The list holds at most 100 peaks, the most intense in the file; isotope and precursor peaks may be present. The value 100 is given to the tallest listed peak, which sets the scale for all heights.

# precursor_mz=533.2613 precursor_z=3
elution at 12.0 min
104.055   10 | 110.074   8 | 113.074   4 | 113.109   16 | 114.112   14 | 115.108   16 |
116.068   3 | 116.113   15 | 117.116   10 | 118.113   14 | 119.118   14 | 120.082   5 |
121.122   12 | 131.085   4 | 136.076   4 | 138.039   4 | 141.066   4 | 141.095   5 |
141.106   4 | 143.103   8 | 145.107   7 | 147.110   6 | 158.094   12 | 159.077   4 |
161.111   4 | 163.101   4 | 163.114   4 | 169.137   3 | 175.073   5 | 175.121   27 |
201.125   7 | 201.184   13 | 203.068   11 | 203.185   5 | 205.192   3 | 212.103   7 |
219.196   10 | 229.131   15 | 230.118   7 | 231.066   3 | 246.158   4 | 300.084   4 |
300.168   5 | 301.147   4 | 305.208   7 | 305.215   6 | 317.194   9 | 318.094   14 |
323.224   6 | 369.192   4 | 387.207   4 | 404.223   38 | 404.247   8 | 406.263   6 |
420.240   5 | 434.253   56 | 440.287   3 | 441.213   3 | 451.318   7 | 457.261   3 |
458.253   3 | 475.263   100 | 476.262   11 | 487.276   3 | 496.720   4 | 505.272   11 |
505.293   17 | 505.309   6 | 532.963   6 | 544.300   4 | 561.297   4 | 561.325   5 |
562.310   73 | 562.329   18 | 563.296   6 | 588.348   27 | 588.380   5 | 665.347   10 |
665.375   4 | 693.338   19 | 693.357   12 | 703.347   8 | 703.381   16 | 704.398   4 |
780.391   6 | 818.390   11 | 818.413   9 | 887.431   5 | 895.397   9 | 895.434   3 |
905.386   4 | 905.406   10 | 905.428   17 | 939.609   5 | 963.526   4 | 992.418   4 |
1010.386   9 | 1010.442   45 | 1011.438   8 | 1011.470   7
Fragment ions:
y(1) +R: 175.12
y(2) +A: 246.16
y(3) +A: 317.19
y(4) +S: 404.22
y(5) +A: 475.26
y(6) +I: 588.35
y(7) +D: 703.38
y(8) +D: 818.39
y(9) +S: 905.43
b(1) +(+304.21)-E: 434.25
b(2) +A: 505.29
b(3) +G: 562.31
b(4) +M: 693.36
b(5) +S: 780.39
b(6) +D: 895.40
b(7) +D: 1010.44
y(1)-NH3: 158.09
y(2)-NH3: 229.13
y(3)-NH3: 300.17
y(5)-H2O: 457.26
y(9)-H2O: 887.43
b(2)-H2O: 487.28
b(3)-H2O: 544.30
b(7)-H2O: 992.42
a(1): 406.26
int AS-H2O: 141.07
int AS: 159.08
int SD-CO: 175.07
int SD: 203.07
int SDD-H2O: 300.08
int SDD: 318.09
imm. M: 104.06
whole tag: 305.22
reporter ion: 113.11
reporter ion: 114.11
reporter ion: 115.11
reporter ion: 116.11
reporter ion: 117.12
reporter ion: 118.11
reporter ion: 119.12
reporter ion: 121.12
y(5) isotope: 476.26
b(7) isotope: 1011.44
Best hit: (+304.21)-EAGMSDDIASAAR
ID confidence: 0.99
Competing matches: none close
Modified residues: an iTRAQ 8-plex tag on the N-terminus; Molecular formula: C57[13C]7H108N19[15N]O25S; Error: -6.2 ppm; Backbone bonds with an ion: 12 of 12; Observed mass: 1596.762 Da; Residues whose order the peaks leave open: none

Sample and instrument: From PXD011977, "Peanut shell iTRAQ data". The sample analysed here came from Arachis hypogaea. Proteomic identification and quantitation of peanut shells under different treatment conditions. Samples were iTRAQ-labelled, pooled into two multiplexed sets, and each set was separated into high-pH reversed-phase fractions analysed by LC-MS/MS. The sample: run type: fraction series; material: shell; extract: high-pH reversed-phase peptide fraction; itraq channels: mixed treatment conditions. Digestion enzyme: trypsin. Recorded on TripleTOF 5600.